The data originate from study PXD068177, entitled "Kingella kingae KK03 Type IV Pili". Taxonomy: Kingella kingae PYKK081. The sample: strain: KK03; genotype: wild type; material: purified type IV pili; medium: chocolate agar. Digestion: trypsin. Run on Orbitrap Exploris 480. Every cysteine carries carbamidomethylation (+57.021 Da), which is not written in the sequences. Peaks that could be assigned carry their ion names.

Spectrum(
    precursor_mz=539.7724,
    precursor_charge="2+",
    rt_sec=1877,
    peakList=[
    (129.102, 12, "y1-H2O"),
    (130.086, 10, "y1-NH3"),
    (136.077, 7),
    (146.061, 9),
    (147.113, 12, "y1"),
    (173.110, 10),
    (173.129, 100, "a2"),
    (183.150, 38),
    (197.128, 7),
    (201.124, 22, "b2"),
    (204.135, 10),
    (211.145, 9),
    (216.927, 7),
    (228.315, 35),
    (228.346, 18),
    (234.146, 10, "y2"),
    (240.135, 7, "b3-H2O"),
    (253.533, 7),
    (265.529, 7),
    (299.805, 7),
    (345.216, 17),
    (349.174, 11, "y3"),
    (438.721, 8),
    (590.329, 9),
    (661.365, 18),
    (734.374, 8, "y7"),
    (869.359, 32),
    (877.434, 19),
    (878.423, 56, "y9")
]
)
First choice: SLGSSANIDSK
How sure: 99%
Modified residues: none
Chemical formula: C43H75N13O19
Theoretical neutral mass: 1077.5302 Da
Matched intensity: 48%
Backbone bonds with an ion: 5 of 10
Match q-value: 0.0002
Precursor neutral mass: 1077.530 Da
Order not shown by the fragments: S1-L2, G3-S4, S5-I8